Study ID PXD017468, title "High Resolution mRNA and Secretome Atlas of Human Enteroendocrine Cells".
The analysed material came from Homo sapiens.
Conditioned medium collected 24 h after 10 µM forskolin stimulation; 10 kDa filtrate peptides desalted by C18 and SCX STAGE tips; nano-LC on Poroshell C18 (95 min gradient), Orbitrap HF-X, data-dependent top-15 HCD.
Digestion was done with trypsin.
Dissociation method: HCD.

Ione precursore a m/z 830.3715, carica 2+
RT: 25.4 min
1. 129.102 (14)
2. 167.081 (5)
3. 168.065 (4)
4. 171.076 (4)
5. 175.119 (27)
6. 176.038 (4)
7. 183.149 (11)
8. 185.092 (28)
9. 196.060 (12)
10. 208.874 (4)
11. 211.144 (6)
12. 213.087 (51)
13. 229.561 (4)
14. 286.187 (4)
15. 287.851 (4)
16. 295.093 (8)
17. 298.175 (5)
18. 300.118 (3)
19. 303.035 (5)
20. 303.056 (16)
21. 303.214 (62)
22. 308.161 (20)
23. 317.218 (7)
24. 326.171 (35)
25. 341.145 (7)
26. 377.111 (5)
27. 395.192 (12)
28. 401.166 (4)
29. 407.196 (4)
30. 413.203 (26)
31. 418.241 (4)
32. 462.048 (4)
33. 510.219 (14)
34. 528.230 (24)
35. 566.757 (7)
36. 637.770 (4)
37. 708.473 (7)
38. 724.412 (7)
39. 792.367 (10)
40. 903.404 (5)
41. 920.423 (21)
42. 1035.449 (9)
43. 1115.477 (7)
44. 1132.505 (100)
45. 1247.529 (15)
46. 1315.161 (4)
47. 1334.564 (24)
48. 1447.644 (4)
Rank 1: DPLSDPDQMNEDKR
Confidence: 99%
Modifications: none
Molecular formula: C66H106N20O28S
Calculated monoisotopic mass: 1658.7206 Da
Precursor error: +4.7 ppm
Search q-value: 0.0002
Precursor neutral mass: 1658.728 Da
Specificity: one end was not made by the enzyme
Assigned peaks:
y1	175.119
internal PL-CO	183.149
a2	185.092
internal PL	211.144
b2	213.087
y2-NH3	286.187
a3	298.175
internal SDP	300.118
y2	303.214
b3-H2O	308.161
b3	326.171
internal PDQ	341.145
b4-H2O	395.192
b4	413.203
y3	418.241
b5-H2O	510.219
b5	528.230
y9^2	566.757
y6	792.367
y7-NH3	903.404
y7	920.423
y8	1035.449
y9-NH3	1115.477
y9	1132.505
y10	1247.529
y11	1334.564
y12	1447.644